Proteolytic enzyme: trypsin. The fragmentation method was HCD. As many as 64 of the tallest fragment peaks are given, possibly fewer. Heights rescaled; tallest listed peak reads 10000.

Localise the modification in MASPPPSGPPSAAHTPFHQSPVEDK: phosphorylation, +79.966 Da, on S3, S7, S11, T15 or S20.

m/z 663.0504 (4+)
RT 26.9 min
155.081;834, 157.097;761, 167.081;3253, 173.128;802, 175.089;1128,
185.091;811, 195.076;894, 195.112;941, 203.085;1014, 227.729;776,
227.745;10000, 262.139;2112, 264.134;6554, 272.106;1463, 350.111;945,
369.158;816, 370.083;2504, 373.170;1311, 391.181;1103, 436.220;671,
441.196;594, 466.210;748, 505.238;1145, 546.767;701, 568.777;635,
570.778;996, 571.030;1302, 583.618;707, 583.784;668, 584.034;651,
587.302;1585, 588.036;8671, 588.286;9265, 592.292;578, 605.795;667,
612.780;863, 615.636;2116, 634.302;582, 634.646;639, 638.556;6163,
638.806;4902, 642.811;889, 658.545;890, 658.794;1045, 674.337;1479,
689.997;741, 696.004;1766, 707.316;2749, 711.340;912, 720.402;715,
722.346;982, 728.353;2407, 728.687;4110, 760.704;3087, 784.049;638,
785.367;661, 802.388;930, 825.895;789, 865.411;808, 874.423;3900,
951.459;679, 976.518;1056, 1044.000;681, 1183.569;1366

Localization to S3 is in line with b3 at 370.083, y21+++ at 728.353 and y22+++ at 760.704; localization to S7 is not. The site that agrees with b3 at 370.083, y22+++ at 760.704 and y16++ at 874.423 is S3 and not S11. Evidence: b3 at 370.083, y22+++ at 760.704 and y16++ at 874.423. Fits S3. Does not fit T15. Site = S3; peptide = MAS[+79.9663]PPPSGPPSAAHTPFHQSPVEDK.

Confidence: secure, 99%
Peak labels:
* 638.56 = prec-H3PO4++++
* 638.81 = prec-H3PO4++++ 13C
* 728.69 = y21+++ 13C
* 874.42 = y16++
* 167.08 = int(PS-H2O)
* 760.70 = y22+++
* 707.32 = b8-H3PO4
* 370.08 = b3
* 728.35 = y21+++
* 615.64 = y17+++
* 262.14 = y2
* 696.00 = y20+++
* 587.30 = y5
* 674.34 = y6
* 272.11 = b3-H3PO4
* 1183.57 = y10
* 373.17 = y3-H2O
* 571.03 = y22++++ 13C
* 175.09 = a2
* 391.18 = y3
* 658.79 = prec-NH3++++
* 203.09 = b2
* 570.78 = y22++++
* 195.11 = int(PP)
* 802.39 = y7
* 711.34 = y12++
* 658.55 = prec-H2O++++
* 642.81 = y11++
* 155.08 = int(GP)
* 369.16 = b4-H3PO4
* 185.09 = int(PS)
* 865.41 = y16-H2O++
* 825.90 = y15++
* 157.10 = int(PS-CO)
* 466.21 = b5-H3PO4
* 951.46 = y18++
* 436.22 = int(PPPSG)
* 785.37 = y7-NH3
* 634.65 = y18+++
* 441.20 = int(PVED)
* 634.30 = b14-H3PO4++
* 592.29 = y10++